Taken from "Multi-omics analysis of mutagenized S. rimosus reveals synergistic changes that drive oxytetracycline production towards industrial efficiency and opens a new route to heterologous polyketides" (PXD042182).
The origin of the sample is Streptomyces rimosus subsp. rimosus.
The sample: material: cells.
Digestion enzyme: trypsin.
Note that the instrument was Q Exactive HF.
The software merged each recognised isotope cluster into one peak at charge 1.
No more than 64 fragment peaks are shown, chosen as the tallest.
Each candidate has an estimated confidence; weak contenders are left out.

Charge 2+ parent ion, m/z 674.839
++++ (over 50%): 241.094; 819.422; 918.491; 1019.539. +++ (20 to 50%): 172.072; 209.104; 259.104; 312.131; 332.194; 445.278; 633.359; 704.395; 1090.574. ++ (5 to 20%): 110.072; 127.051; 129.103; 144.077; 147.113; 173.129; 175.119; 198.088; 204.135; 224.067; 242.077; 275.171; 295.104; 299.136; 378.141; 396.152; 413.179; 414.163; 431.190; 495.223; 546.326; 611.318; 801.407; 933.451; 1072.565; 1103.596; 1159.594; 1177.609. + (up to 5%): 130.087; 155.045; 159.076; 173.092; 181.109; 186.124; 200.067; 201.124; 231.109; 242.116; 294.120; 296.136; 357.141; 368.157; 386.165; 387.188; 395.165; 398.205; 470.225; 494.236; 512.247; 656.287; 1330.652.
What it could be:
- NGSATVDASTLGAGK - 99%
Matched intensity: 79%; Bonds covered: 13 of 14; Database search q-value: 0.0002; Taxon: Streptomyces rimosus; Residues the ladder does not order: N1-G2
Peak assignments: 129.10 y1-H2O | 130.09 y1-NH3 | 144.08 a2 | 147.11 y1 | 155.05 b2-NH3 | 159.08 internal SA | 172.07 b2 | 173.09 internal AT | 173.13 internal TV-CO | 186.12 y2-H2O | 201.12 internal TV | 204.14 y2 | 231.11 a3 | 241.09 b3-H2O | 242.08 b3-NH3 | 259.10 b3 | 275.17 y3 | 312.13 b4-H2O | 332.19 y4 | 387.19 internal ATVD | 413.18 b5-H2O | 414.16 b5-NH3 | 431.19 b5 | 445.28 y5 | 512.25 b6-H2O | 546.33 y6 | 633.36 y7 | 704.40 y8 | 801.41 y9-H2O | 819.42 y9 | 918.49 y10 | 1019.54 y11 | 1072.57 y12-H2O | 1090.57 y12 | 1159.59 y13-H2O | 1177.61 y13